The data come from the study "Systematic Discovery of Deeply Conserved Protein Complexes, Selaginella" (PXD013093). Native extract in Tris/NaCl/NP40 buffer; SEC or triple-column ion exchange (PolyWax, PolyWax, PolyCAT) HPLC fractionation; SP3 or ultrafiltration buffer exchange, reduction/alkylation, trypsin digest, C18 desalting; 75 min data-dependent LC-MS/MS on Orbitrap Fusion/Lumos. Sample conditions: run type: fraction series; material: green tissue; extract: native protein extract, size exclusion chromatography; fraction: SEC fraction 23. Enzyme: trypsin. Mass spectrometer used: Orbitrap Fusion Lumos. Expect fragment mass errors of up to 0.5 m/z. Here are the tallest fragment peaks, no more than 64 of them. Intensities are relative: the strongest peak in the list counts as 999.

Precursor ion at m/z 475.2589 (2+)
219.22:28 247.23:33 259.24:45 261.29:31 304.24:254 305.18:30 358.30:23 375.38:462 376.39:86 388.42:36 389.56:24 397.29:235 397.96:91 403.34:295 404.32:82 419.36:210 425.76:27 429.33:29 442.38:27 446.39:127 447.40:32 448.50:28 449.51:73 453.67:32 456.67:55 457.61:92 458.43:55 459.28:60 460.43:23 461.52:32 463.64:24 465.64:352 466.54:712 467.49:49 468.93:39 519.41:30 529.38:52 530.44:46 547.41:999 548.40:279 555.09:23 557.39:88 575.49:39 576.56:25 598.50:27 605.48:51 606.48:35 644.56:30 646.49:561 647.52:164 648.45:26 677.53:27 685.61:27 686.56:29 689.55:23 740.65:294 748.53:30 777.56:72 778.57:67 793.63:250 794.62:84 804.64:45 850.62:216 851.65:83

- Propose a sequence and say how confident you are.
  * VGFVATNNK, probability 0.99

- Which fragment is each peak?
  547.41 is y(5); 466.54 is parent-H2O(2+); 646.49 is y(6); 375.38 is y(3); 403.34 is b(4); 548.40 is y(5)+i; 304.24 is b(3); 793.63 is y(7); 397.29 is y(7)(2+); 850.62 is y(8); 647.52 is y(6)+i; 446.39 is a(5); 557.39 is b(6)-H2O; 376.39 is y(3)+i; 794.62 is y(7)+i; 851.65 is y(8)+i; 404.32 is b(4)+i; 529.38 is y(5)-H2O; 575.49 is b(6); 261.29 is y(2); 689.55 is b(7); 358.30 is y(3)-NH3

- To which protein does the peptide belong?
  Germin-like protein (SELMODRAFT_228450, D8S187), residues 166 to 174; it is shared, with other genes numbering 1.

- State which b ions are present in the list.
  b3, b4, b6 and b7.

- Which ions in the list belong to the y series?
  y2, y3, y5, y6, y7 and y8.